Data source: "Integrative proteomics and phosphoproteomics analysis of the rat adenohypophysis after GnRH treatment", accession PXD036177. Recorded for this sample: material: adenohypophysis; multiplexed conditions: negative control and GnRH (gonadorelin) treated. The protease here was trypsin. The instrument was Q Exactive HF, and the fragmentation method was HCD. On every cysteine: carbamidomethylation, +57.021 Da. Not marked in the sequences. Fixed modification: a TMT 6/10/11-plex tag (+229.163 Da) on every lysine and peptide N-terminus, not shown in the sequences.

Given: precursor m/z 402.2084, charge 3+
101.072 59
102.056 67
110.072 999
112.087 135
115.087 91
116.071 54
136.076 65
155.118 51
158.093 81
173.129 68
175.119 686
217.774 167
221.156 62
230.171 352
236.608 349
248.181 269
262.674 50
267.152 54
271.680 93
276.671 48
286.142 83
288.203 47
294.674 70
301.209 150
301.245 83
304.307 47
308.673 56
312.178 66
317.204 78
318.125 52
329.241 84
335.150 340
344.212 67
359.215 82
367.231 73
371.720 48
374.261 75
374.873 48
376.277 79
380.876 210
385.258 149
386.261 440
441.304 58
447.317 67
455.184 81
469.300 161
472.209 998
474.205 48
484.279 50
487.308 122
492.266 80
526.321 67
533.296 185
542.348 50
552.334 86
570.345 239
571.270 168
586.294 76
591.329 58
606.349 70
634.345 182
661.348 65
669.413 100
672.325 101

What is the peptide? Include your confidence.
{"VGM(+15.99)TVHCR": "near certain, 99%"}

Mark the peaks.
mz,ion
110.072,imm. H
112.087,imm. R-NH3
158.093,y1-NH3
175.119,y1
230.171,cleaved tag
236.608,y3^2+
286.142,y4^2+
301.245,a1
318.125,y2-NH3
329.241,b1
335.150,y2
380.876,parent-CH4SO^3+
386.261,b2
455.184,y3-NH3
469.300,b3-CH4SO
472.209,y3
533.296,b3
570.345,b4-CH4SO
606.349,a4
634.345,b4
669.413,b5-CH4SO
672.325,y5